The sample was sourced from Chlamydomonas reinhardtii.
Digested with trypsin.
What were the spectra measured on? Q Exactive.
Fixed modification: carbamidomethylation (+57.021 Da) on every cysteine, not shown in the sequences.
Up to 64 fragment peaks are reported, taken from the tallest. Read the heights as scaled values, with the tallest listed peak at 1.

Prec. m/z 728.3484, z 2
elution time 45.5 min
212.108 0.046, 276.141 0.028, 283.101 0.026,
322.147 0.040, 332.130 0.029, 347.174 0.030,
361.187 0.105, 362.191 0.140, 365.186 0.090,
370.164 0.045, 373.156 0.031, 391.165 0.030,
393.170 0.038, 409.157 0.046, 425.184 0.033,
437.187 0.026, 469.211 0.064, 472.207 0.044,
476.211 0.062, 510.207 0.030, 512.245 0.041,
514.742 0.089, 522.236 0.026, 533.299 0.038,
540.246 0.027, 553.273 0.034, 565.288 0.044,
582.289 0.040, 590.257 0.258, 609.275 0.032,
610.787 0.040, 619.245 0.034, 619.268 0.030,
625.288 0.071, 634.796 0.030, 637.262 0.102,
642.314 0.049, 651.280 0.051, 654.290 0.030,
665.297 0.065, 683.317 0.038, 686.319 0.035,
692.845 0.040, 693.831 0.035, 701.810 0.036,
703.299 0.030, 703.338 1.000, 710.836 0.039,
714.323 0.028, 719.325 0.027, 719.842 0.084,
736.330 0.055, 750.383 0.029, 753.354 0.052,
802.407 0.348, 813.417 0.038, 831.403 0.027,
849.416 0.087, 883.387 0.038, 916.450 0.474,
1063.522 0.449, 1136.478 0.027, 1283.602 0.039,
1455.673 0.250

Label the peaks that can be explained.
- 361.19: y3 +EGR
- 476.21: y4 +D
- 590.26: y5 +N
- 703.34: y6 +L
- 802.41: y7 +V
- 916.45: y8 +N
- 1063.52: y9 +F
- 1283.60: y11 +GY
- 540.25: b5
- 654.29: b6 +N
- 753.35: b7 +V
- 686.32: y6-NH3
- 522.24: b5-H2O
- 637.26: b6-NH3
- 736.33: b7-NH3
- 849.42: b8-NH3
- 719.84: prec-NH3^2
- 425.18: YFN internal
- 469.21: TGYF internal
- 472.21: LNDE internal

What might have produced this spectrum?
ATGYFNVLNDEGR (0.99)

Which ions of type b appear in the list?
b5, b6 and b7.